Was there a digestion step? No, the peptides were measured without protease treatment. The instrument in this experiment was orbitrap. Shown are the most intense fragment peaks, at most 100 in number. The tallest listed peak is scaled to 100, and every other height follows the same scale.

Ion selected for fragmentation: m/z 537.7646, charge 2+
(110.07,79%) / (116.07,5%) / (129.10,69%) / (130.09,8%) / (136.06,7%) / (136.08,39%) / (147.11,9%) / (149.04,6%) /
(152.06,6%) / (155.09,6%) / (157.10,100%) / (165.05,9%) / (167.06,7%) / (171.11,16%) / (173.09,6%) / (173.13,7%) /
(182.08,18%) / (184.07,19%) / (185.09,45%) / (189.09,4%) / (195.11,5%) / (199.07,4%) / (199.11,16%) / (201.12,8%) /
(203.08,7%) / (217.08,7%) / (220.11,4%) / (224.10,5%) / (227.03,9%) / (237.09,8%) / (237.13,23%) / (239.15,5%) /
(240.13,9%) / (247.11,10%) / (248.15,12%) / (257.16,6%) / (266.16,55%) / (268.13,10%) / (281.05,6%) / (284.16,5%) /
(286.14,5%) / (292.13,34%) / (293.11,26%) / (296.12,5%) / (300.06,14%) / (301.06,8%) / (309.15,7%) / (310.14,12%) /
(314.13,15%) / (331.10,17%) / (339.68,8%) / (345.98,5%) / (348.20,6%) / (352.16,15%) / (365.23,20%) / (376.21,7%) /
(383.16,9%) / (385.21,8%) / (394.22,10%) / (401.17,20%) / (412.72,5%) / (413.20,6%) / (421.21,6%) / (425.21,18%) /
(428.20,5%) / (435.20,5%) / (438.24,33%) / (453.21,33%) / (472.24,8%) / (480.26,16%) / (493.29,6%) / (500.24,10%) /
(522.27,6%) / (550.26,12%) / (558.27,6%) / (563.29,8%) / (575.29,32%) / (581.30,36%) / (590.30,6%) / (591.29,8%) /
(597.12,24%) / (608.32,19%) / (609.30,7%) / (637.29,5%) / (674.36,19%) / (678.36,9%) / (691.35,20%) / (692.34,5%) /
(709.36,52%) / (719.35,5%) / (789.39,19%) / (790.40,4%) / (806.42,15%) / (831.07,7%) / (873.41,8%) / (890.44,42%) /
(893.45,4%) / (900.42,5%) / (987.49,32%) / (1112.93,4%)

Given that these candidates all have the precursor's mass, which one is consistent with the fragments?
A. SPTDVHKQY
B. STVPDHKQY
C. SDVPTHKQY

Answer: A (SPTDVHKQY). Looking at matched b and y ions, we get 14 for A, 10 for B and 8 for C.

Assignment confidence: 0.99
Ion assignments: a(2) 157.10; Imm-H 110.07; b(2) 185.09; y(7) 890.44; Imm-Y 136.08; y(2)-H2O 292.13; y(3) 438.24; int. TDVH 453.21; y(8) 987.49; y(4) 575.29; y(2)-NH3 293.11; int. VHK 365.23; b(4) 401.17; y(5) 674.36; y(6) 789.39; y(1) 182.08; int. DVHK 480.26; int. PTD 314.13; int. DVH 352.16; y(2) 310.14; int. PTDVH 550.26; b(5) 500.24; int. HKQ 394.22; b(3)-H2O 268.13; int. PTDVHK 678.36; b(4)-H2O 383.16; y(7)-NH3 873.41; a(5) 472.24; a(6) 609.30; int. PTDV 413.20; y(4)-NH3 558.27; int. VHKQ 493.29; y(3)-NH3 421.21; b(6) 637.29; int. PTD-H2O 296.12; b(3) 286.14; b(8) 893.45